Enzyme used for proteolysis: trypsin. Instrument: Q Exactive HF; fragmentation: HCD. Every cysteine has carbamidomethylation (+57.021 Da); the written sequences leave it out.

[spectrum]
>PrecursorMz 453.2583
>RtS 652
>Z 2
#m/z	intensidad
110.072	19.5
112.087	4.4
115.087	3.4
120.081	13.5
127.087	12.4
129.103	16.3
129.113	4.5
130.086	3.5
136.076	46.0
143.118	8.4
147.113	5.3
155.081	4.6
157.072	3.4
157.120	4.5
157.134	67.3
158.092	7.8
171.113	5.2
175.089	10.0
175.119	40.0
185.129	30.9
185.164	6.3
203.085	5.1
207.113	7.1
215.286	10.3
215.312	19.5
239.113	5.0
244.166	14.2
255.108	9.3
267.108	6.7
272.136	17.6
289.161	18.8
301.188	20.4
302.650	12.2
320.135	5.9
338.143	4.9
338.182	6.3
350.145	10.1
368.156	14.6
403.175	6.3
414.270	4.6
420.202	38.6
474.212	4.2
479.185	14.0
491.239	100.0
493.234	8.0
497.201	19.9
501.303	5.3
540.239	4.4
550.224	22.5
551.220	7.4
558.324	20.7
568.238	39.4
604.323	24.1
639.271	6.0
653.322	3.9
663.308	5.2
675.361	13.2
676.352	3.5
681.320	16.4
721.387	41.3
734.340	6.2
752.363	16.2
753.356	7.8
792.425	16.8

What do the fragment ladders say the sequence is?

Precursor record: m/z 453.2583 | charge 2+ | neutral mass 904.502 Da.

y ladder, starting at 19.018 for water plus a proton, read from the C-terminus:
y1 147.113: +128.095 = K
y2 244.166: +97.053 = P
y3 301.188: +57.022 = G
y4 414.270: +113.082 = L/I
y5 501.303: +87.033 = S
y6 558.324: +57.021 = G
y7 721.387: +163.063 = Y
y8 792.425: +71.038 = A
The whole peptide (MH+) lies 113.08 above the last y ion, matching L/I

The matching sequence is LAYGSLGPK, which has a calculated mass of 904.502 Da. These steps cannot tell L from I.

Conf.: very high, 99%
Peaks accounted for:
157.134	a2+
136.076	Y immonium
721.387	y7+
185.129	b2+
558.324	y6+
301.188	y3+
792.425	y8+
129.103	y1-H2O+
244.166	y2+
501.303	y5+
147.113	y1+
414.270	y4+
130.086	y1-NH3+